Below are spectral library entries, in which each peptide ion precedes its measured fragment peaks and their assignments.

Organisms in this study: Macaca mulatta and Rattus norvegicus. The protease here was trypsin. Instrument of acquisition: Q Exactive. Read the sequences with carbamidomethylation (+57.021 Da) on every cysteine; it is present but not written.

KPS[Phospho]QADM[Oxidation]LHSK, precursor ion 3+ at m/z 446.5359
101.108;58 (a1)
102.055;184
110.072;344 (immonium H)
116.071;79
117.103;85
120.044;63
129.102;999 (y1-18)
130.086;205 (y1-17)
136.062;669
147.113;304 (y1)
149.023;64
149.045;71
155.010;58
157.097;59
167.055;168
167.082;61
168.056;59
169.133;70
175.119;128
200.139;76
209.128;150 (b2-17)
225.099;72
226.155;473 (b2)
234.145;255 (y2)
240.134;58
244.165;108
251.150;69
261.132;94
277.165;57
284.167;71 (y5-64^2)
312.048;121
316.165;76 (y5^2)
336.531;115
342.019;104
349.190;86
353.193;73 (y3-18)
359.028;397
360.028;961
361.026;447
371.203;209 (y3)
397.732;56
398.235;232
406.208;60
413.878;63 (prec-98^3)
423.236;113 (b4-98)
425.211;75
430.089;66
451.235;71
484.289;130 (y4)
485.283;56
494.269;65 (b5-98)
515.754;87
524.763;60
567.329;96
609.298;79 (b6-98)
631.325;84 (y5)
662.332;76
663.340;216
682.354;97 (y6-64)
707.275;77 (b6)
746.347;88 (y6)
774.378;87
791.393;72
1042.459;65
Probability: 99%